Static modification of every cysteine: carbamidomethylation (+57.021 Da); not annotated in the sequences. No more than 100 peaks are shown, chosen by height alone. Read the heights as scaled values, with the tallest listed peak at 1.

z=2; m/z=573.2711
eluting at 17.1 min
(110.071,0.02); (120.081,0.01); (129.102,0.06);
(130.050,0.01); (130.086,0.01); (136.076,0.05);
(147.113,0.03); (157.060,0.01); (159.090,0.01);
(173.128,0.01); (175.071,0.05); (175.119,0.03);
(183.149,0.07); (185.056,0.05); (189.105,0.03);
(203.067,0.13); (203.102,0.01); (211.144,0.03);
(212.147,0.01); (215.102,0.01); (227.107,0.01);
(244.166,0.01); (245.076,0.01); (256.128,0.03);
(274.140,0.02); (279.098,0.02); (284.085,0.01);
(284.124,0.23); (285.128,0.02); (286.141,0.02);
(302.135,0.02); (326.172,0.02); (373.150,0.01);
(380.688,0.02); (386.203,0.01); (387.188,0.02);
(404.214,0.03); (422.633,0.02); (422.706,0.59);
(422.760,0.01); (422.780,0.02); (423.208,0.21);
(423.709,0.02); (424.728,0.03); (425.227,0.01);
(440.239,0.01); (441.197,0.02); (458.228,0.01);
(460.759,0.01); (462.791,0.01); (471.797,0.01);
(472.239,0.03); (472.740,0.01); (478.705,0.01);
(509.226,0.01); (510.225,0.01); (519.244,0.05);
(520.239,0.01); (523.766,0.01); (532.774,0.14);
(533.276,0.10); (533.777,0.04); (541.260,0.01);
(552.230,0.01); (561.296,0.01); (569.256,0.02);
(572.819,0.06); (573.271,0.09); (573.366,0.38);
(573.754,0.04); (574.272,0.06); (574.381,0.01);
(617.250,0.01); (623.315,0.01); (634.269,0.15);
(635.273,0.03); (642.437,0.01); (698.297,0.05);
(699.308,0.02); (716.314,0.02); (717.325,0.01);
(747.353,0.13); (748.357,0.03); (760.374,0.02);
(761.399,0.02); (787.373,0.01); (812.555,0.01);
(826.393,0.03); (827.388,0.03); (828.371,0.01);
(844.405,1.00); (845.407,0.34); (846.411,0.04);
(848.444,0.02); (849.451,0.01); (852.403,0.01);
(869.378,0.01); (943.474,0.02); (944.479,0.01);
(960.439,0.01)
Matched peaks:
* 129.102 = y1-H2O
* 130.086 = y1-NH3
* 147.113 = y1
* 175.071 = a2
* 183.149 = internal PL-CO
* 185.056 = b2-H2O
* 203.067 = b2
* 211.144 = internal PL
* 212.147 = internal PL isotope
* 274.140 = a3
* 284.124 = b3-H2O
* 285.128 = b3-H2O isotope
* 302.135 = b3
* 326.172 = internal PLD
* 386.203 = y3-H2O
* 387.188 = y3-NH3
* 404.214 = y3
* 422.706 = y7²⁺
* 423.208 = y7²⁺ isotope
* 423.709 = y7²⁺ 2nd isotope
* 441.197 = internal PLDD
* 472.239 = y8²⁺
* 472.740 = y8²⁺ isotope
* 519.244 = y4
* 569.256 = internal PLDDQ
* 573.271 = precursor²⁺
* 634.269 = y5
* 635.273 = y5 isotope
* 698.297 = internal PLDDQE
* 747.353 = y6
* 748.357 = y6 isotope
* 826.393 = y7-H2O
* 844.405 = y7
* 845.407 = y7 isotope
* 846.411 = y7 2nd isotope
* 943.474 = y8
* 944.479 = y8 isotope
Suggested sequence: DSVPLDDQEK
Conf.: near certain
Mods: none
Chemical formula: C47H76N12O21
Calculated monoisotopic mass: 1144.5248 Da
Mass error: +2.5 ppm
Bonds covered: 7 of 9
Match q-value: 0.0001
Protein: GPI-anchor transamidase component PIGS (Pigs, Q6PD26)
Residues: 72-81
Organism: Mus musculus
Measured neutral mass: 1144.528 Da
Order not fixed by the main ion series: D1-S2, Q8-E9

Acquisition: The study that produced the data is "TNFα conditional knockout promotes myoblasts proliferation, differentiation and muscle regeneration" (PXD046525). Organism of origin: Mus musculus. Conditions of this sample: material: primary myoblasts; genotype: floxed control (Tnf flox); time: 2 days differentiation; extract: cytoplasmic protein fraction. The enzyme used for digestion was trypsin. Acquisition: HCD on Orbitrap Exploris 480.